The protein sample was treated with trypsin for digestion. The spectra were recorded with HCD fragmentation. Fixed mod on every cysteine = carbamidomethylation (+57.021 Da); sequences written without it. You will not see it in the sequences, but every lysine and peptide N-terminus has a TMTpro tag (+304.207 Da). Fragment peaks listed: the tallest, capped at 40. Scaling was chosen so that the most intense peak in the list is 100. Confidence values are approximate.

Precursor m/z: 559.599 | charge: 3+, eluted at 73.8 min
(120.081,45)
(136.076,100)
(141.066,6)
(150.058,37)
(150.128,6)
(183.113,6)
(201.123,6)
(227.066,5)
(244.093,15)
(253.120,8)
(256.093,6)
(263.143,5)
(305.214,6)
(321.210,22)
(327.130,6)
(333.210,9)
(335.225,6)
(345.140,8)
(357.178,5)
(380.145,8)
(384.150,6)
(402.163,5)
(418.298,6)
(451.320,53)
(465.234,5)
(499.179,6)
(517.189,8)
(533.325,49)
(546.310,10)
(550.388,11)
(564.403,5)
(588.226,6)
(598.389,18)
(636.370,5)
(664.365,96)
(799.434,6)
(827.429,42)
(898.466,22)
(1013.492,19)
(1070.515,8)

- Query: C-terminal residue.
  Methionine [M].

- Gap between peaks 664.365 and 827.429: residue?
  A residue mass of 163.063, that of tyrosine (Y), matches the observed gap of 163.064.

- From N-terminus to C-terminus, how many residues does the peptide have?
  12 amino acid residues.

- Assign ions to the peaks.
  136.076,imm. Y
664.365,b3
533.325,b2
827.429,b4
150.058,y1
898.466,b5
1013.492,b6
244.093,int(QD)
1070.515,b7
345.140,int(TQD)
418.298,b1
305.214,intact tag
327.130,int(TQD-H2O)
799.434,a4
263.143,y2
357.178,int(QDL)
402.163,int(DGTQ)
636.370,a3

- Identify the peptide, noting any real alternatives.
  * IDMYADGTQDLM, probability 0.99

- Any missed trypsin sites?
  It has none.

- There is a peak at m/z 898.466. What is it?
  The signal at m/z 898.466 is annotated b5: the first 5 residues (IDMYA), charge 1+.

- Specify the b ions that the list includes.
  b1, b2, b3, b4, b5, b6 and b7.